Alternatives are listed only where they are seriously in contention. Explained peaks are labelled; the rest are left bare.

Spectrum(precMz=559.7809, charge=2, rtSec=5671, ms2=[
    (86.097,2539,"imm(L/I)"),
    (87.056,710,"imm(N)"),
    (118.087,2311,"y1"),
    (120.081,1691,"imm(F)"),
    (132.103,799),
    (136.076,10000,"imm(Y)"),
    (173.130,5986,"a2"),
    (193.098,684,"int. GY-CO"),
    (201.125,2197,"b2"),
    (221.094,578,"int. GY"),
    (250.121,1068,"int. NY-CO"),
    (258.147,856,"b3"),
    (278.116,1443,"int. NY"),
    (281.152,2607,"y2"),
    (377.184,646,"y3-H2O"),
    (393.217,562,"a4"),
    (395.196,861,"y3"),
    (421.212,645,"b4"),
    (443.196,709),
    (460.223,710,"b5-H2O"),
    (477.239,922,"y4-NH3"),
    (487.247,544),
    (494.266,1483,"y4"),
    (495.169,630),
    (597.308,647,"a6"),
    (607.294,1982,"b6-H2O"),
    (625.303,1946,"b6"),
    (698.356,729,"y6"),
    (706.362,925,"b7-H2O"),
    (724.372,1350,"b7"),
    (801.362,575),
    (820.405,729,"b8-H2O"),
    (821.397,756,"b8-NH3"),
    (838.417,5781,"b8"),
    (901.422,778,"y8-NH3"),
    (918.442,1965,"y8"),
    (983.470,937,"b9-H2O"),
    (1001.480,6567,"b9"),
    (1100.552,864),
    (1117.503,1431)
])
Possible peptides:
* SLGYGFVNYV | 0.99
Modified residues: none; Monoisotopic mass: 1117.5444 Da; Precursor mass error: +2.5 ppm; Explained intensity: 92%; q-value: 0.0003; Source protein: ELAV-like protein 1 (ELAVL1, Q15717); Residues: 60-69; Protein's organism: Homo sapiens; Residues the ladder does not order: S1-L2, G5-F6

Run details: Source organism: Homo sapiens. Experimental condition: run type: fraction series; strain: SK-N-MC expressing HLA-A*02:01; material: cells; health: Ewing sarcoma; treatment: untreated; extract: HLA class I peptides (bb7.2 immunoprecipitation); fraction: 10. Data were acquired on peptides that had not been treated with a protease. The mass spectrometer was Orbitrap Fusion.